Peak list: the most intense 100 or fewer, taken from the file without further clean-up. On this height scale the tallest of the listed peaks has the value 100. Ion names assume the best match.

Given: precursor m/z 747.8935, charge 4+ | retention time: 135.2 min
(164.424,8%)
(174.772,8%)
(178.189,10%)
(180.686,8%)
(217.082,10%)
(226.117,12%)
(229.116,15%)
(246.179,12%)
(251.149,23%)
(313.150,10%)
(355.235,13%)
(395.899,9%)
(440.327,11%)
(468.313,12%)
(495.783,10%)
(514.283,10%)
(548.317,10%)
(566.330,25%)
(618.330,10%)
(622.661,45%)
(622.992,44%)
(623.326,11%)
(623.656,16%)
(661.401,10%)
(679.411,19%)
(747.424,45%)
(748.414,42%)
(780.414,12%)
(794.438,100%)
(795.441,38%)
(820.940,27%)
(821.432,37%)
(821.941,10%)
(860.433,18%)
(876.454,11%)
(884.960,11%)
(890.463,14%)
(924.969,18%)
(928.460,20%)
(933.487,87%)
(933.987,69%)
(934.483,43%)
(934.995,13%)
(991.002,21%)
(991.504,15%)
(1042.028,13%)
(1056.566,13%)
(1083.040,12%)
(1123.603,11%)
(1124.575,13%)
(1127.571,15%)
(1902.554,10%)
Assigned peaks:
m/z 217.08: int(TD)
m/z 226.12: int(PQ)
m/z 229.12: int(LD)
m/z 246.18: y2
m/z 251.15: b2
m/z 313.15: int(PQS)
m/z 495.78: b9-H2O++
m/z 514.28: y4
m/z 548.32: b5-H2O
m/z 566.33: b5
m/z 622.66: y16+++
m/z 622.99: y16+++ isotope
m/z 623.33: y16+++ 2nd isotope
m/z 623.66: y16+++ 3rd isotope
m/z 661.40: b6-H2O
m/z 679.41: b6
m/z 794.44: b7
m/z 795.44: b7 isotope
m/z 820.94: y14++
m/z 876.45: y15-NH3++
m/z 884.96: y15++
m/z 924.97: y16-NH3++
m/z 928.46: y7
m/z 933.49: y16++
m/z 933.99: y16++ isotope
m/z 934.48: y16++ 2nd isotope
m/z 991.00: y17++
m/z 991.50: y17++ isotope
m/z 1056.57: y8
m/z 1123.60: b10
Proposed peptide: LHTTLLDITDPQSVQQAAKWVEMHVK
Assignment confidence: 0.90
Modifications: none
Monoisotopic mass: 2987.5539 Da
Share of listed intensity explained: 69%
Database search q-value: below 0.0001
Protein match: Retinol dehydrogenase 5 (RDH5, Q92781)
Residues: 76-101
Taxon: Homo sapiens

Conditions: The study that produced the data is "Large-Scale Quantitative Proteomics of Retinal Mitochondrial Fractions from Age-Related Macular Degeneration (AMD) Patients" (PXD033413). Derived from Homo sapiens. Conditions of this sample: material: retinal pigment epithelium, organelle-enriched fraction; clinical group: no AMD (Minnesota Grading System stage 1). Peptides were generated by digestion with trypsin. Instrument | Orbitrap Fusion Lumos.